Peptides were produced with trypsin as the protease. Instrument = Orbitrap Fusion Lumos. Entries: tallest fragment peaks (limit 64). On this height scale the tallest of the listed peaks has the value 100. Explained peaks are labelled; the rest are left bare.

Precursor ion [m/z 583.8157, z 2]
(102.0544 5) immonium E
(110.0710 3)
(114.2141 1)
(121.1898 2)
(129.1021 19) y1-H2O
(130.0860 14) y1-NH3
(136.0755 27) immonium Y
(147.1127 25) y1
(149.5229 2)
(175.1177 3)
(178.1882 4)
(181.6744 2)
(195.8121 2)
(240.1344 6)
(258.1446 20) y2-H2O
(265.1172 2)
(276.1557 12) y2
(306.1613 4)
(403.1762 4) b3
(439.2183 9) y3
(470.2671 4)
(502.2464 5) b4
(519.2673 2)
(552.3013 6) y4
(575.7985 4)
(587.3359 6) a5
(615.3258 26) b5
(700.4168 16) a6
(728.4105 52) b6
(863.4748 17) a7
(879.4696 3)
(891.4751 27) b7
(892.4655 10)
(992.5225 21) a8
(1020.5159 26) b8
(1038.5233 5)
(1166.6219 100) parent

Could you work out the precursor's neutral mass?
1165.617 Da, the result of (m/z minus 1.00728) times 2.

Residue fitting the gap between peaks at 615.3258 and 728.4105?
Gap: 113.0847 | Match: leucine or isoleucine (L/I) | Residue mass: 113.0841

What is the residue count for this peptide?
9 amino acid residues.

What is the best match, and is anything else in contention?
MRDVILYEK, high

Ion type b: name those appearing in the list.
b3, b4, b5, b6, b7 and b8.